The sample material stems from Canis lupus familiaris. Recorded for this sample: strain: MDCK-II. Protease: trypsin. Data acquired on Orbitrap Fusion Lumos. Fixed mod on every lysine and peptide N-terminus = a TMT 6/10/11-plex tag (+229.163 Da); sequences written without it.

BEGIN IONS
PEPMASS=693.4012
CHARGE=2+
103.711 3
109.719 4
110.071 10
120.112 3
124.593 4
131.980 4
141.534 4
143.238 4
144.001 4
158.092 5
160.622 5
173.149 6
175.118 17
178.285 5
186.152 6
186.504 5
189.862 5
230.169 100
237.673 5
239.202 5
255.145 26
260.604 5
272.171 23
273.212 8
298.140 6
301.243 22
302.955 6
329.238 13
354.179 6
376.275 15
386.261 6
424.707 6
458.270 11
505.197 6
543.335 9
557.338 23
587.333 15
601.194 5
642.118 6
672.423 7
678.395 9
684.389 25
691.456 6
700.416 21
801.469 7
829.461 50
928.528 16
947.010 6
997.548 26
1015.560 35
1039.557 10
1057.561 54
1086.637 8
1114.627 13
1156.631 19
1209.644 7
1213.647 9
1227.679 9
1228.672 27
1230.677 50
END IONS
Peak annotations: 175.118 (y1 +R), 272.171 (y2 +P), 458.270 (y4 +SV), 557.338 (y5 +V), 1057.561 (y11), 329.238 (b1 +V), 386.261 (b2 +G), 587.333 (b5 +GGS), 700.416 (b6 +I), 829.461 (b7 +E), 928.528 (b8 +V), 1015.560 (b9 +S), 1114.627 (b10 +V), 158.092 (y1-NH3), 255.145 (y2-NH3), 1039.557 (y11-H2O), 997.548 (b9-H2O), 301.243 (a1), 672.423 (a6), 801.469 (a7), 1086.637 (a10), 684.389 (p-H2O^2), 230.169 (cleaved tag)
Peptide candidates:
1. VGGGSIEVSVPR (almost certain, 99%)
Mods: only the fixed ones; Molecular formula: C57[13C]4H105N16[15N]O19; Calculated monoisotopic mass: 1384.7877 Da; Precursor error: +0.1 ppm; Cleavages seen: 9 of 11; Species: Canis lupus; Precursor neutral mass: 1384.788 Da; Residues the ladder does not order: G3-S5